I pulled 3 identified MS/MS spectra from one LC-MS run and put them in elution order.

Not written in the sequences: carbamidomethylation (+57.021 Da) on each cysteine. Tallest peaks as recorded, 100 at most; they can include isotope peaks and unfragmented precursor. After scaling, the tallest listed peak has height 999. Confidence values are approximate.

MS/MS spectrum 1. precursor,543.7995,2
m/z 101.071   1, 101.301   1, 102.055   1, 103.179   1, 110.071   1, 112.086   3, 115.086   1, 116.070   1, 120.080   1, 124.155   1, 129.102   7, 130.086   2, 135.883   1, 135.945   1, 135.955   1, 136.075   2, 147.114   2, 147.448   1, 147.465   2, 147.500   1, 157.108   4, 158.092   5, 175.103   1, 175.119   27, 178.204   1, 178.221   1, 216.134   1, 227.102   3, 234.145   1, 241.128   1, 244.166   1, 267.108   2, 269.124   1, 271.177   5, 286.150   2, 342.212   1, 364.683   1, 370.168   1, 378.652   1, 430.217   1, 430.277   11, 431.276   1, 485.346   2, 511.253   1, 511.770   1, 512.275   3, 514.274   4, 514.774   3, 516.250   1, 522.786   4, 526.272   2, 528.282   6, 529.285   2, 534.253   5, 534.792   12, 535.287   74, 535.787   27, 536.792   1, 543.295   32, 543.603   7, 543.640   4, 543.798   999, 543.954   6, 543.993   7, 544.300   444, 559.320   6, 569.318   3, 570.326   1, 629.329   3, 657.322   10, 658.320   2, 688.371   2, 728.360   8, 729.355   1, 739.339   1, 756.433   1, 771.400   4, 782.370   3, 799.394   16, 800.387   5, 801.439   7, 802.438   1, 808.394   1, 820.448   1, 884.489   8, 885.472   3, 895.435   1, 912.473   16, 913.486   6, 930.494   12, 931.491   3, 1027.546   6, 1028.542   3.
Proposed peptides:
- RELEEAALR - almost certain
Matched peaks: y1 (175.119), y4 (430.277), y5 (559.320), y6 (688.371), y7 (801.439), y8 (930.494), b2 (286.150), b4 (528.282), b5 (657.322), b6 (728.360), b6 2+ (364.683), b7 (799.394), b8 (912.473), y1-H2O (157.108), y1-NH3 (158.092), y2-NH3 (271.177), y3-NH3 (342.212), b2-NH3 (269.124), b4-NH3 (511.253), b7-NH3 (782.370), b8-NH3 (895.435), a5 (629.329), a7 (771.400), a8 (884.489), precursor-H2O 2+ (534.792), precursor-NH3 2+ (535.287), precursor 2+ (543.798), immonium E (102.055), immonium R-NH3 (112.086), y4 iso1 (431.276), b4 iso1 (529.285), precursor-NH3 2+ iso1 (535.787), precursor 2+ iso1 (544.300), b5 iso1 (658.320), b6 iso1 (729.355), b7 iso1 (800.387), y7 iso1 (802.438), b8 iso1 (913.486), y8 iso1 (931.491)

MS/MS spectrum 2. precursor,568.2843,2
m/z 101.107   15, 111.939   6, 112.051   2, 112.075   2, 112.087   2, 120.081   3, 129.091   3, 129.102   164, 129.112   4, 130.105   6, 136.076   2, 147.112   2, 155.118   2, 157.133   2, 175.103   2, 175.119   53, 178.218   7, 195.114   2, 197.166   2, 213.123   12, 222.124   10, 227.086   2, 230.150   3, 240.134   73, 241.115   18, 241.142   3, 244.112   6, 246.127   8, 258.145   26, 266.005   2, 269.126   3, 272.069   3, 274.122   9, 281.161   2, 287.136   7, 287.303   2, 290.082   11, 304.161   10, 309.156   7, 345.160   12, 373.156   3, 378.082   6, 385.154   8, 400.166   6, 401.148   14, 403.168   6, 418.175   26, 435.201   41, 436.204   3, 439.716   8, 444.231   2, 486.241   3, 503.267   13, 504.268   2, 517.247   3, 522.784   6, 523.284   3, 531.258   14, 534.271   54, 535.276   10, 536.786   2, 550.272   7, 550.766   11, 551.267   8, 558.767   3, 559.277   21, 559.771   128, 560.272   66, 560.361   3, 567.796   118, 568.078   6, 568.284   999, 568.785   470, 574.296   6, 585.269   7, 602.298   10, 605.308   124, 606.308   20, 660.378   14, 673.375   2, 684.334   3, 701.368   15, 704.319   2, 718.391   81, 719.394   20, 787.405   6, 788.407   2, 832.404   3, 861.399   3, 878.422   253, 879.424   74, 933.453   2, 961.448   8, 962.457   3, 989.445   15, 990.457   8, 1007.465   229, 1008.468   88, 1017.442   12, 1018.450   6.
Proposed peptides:
- KECLAVMER - almost certain
Matched peaks: y1 (175.119), y2 (304.161), y3 (435.201), y4 (534.271), y5 (605.308), y6 (718.391), y7 (878.422), y7 2+ (439.716), y8 (1007.465), b2 (258.145), b3 (418.175), b4 (531.258), b5 (602.298), b6 (701.368), b7 (832.404), b8 (961.448), y2-NH3 (287.136), y4-NH3 (517.247), y7-NH3 (861.399), y8-H2O (989.445), b2-H2O (240.134), b2-NH3 (241.115), b3-H2O (400.166), b3-NH3 (401.148), b5-NH3 (585.269), b6-NH3 (684.334), a1 (101.107), a2 (230.150), a4 (503.267), a5 (574.296), a6 (673.375), a8 (933.453), precursor-H2O 2+ (559.277), precursor-NH3 2+ (559.771), precursor 2+ (568.284), internal-CL-CO (246.127), internal-EC-H2O (272.069), internal-CL (274.122), internal-EC (290.082), internal-CLA (345.160), internal-ECL-H2O (385.154), internal-ECL (403.168), internal-CLAV (444.231), immonium R-NH3 (112.087), immonium R (129.112), b2-H2O iso1 (241.142), y3 iso1 (436.204), a4 iso1 (504.268), y4 iso1 (535.276), precursor-NH3 2+ iso1 (560.272), precursor 2+ iso1 (568.785), y5 iso1 (606.308), y6 iso1 (719.394), y7 iso1 (879.424), b8 iso1 (962.457), y8-H2O iso1 (990.457), y8 iso1 (1008.468)

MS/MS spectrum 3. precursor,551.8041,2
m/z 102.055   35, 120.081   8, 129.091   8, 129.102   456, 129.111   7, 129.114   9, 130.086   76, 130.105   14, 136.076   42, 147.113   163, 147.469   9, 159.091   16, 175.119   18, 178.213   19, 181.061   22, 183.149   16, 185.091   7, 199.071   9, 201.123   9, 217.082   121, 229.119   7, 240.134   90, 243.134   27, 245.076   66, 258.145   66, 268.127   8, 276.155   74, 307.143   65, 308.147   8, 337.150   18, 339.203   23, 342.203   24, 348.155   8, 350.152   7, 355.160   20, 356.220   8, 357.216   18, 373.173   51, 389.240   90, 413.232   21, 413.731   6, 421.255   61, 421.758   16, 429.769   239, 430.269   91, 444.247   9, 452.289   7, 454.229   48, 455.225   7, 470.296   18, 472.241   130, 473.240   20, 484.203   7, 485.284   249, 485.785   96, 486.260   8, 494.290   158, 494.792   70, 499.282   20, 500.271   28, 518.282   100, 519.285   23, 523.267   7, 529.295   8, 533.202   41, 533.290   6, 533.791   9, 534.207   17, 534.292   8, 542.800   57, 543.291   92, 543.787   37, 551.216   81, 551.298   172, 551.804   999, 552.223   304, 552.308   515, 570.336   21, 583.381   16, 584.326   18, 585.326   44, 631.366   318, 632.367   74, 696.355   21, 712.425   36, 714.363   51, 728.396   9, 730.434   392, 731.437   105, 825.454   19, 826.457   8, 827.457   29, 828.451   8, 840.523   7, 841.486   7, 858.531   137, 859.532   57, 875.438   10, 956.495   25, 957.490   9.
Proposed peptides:
- DEKVLELEK - almost certain
Matched peaks: y1 (147.113), y2 (276.155), y3 (389.240), y4 (518.282), y5 (631.366), y6 (730.434), y7 (858.531), y7 2+ (429.769), y8 2+ (494.290), b2 (245.076), b3 (373.173), b4 (472.241), b5 (585.326), b6 (714.363), b7 (827.457), b8 (956.495), y1-H2O (129.102), y1-NH3 (130.086), y2-H2O (258.145), y4-H2O (500.271), y6-H2O (712.425), y7-H2O (840.523), y7-NH3 2+ (421.255), y8-H2O 2+ (485.284), b3-H2O (355.160), b4-H2O (454.229), b6-H2O (696.355), a2 (217.082), a4 (444.247), precursor-H2O 2+ (542.800), precursor-NH3 2+ (543.291), precursor 2+ (551.804), internal-LE (243.134), internal-EKV-H2O (339.203), internal-VLE (342.203), internal-LEL (356.220), internal-EKV (357.216), internal-EKVL (470.296), immonium E (102.055), y7-NH3 2+ iso1 (421.758), y7 2+ iso1 (430.269), b4-H2O iso1 (455.225), b4 iso1 (473.240), y8-H2O 2+ iso1 (485.785), y8 2+ iso1 (494.792), y4 iso1 (519.285), precursor-NH3 2+ iso1 (543.787), precursor 2+ iso1 (552.308), y5 iso1 (632.367), y6 iso1 (731.437), b7 iso1 (828.451), y7 iso1 (859.532), b8 iso1 (957.490)

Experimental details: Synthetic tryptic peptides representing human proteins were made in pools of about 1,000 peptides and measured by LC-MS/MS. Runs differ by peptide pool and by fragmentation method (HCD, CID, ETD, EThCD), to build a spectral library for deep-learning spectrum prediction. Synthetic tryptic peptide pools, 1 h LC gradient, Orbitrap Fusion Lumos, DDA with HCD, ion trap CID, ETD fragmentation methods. Sample details: run type: standard; material: synthetic tryptic peptide pool. Fragmentation by HCD. The sample consists of synthetic peptides.